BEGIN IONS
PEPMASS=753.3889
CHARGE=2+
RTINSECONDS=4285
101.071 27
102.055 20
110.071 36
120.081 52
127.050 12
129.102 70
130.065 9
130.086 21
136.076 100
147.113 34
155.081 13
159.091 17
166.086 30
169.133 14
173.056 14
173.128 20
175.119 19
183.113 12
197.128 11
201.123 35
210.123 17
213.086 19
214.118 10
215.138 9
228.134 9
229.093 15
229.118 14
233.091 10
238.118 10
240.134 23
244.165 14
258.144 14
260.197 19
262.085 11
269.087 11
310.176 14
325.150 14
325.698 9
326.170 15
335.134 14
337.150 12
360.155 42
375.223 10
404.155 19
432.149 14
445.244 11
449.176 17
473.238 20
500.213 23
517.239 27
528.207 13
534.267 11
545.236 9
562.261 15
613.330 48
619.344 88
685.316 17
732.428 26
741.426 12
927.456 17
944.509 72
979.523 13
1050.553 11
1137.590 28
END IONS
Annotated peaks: 147.113 [y1] | 260.197 [y2] | 375.223 [y3] | 619.344 [y5] | 732.428 [y6] | 944.509 [y8] | 335.134 [b3] | 449.176 [b4] | 562.261 [b5] | 129.102 [y1-H2O] | 130.086 [y1-NH3] | 432.149 [b4-NH3] | 545.236 [b5-NH3] | 534.267 [a5] | 326.170 [internal LPD] | 360.155 [internal PFD] | 473.238 [internal DIPF] | 685.316 [internal PDIPFD] | 120.081 [imm F] | 136.076 [imm Y]
ID: YGNNLPDIPFDLK
Match probability: 99%
Competing matches: n/a
Mods: none; Formula: C70H104N16O21; Theoretical neutral mass: 1504.7562 Da; Mass error: +4.7 ppm; Source protein: RNA polymerase II-associated factor 1 homolog (atms, Q9VN55); Protein positions: 34-46; Protein's organism: Drosophila melanogaster; Precursor neutral mass: 1504.763 Da

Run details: The biological material was derived from Drosophila melanogaster. The digest was prepared with trypsin. Spectra were acquired by HCD fragmentation; the instrument was Q Exactive.